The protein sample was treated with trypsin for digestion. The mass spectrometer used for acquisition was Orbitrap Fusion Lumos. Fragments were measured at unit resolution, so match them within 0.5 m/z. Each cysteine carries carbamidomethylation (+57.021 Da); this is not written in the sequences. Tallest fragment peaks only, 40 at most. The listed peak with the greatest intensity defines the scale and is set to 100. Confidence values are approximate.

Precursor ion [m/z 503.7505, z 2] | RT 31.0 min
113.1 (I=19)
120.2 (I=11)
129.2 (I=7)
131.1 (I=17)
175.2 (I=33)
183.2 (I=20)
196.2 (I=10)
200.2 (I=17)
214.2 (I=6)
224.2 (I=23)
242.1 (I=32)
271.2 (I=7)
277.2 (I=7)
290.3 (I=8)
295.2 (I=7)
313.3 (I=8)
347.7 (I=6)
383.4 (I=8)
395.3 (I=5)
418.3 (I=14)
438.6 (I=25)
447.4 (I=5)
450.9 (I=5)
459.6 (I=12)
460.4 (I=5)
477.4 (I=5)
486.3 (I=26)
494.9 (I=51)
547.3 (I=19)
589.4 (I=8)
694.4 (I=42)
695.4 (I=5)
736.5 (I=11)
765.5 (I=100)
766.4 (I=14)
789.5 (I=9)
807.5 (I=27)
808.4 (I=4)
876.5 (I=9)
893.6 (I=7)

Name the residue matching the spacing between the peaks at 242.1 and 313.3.
The interval measures 71.2 and matches alanine (A), residue mass 71.0.

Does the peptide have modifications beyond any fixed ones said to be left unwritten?
Yes - acetylation on the N-terminus.

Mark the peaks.
ion	m/z
y1 +R	175.2
y2 +D	290.3
y3 +K	418.3
y4 +E	547.3
y5 +F	694.4
y5(2+)	347.7
y6 +A	765.5
y6(2+)	383.4
y7 +Q	893.6
y7(2+)	447.4
b2 +(+42.01)-AQ	242.1
b3 +A	313.3
b5 +FE	589.4
y7-NH3	876.5
b2-H2O	224.2
b3-H2O	295.2
a2	214.2
p-H2O(2+)	494.9
Imm-F	120.2
y5 M+1	695.4
y6 M+1	766.4

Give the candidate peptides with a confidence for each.
1. (+42.01)-AQAFEKDR (90%)

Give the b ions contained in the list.
b2, b3 and b5.

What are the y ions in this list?
y1, y2, y3, y4, y5, y6 and y7.

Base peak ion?
For m/z 765.5, the assignment is y6: the last 6 residues (AFEKDR), charge 1+.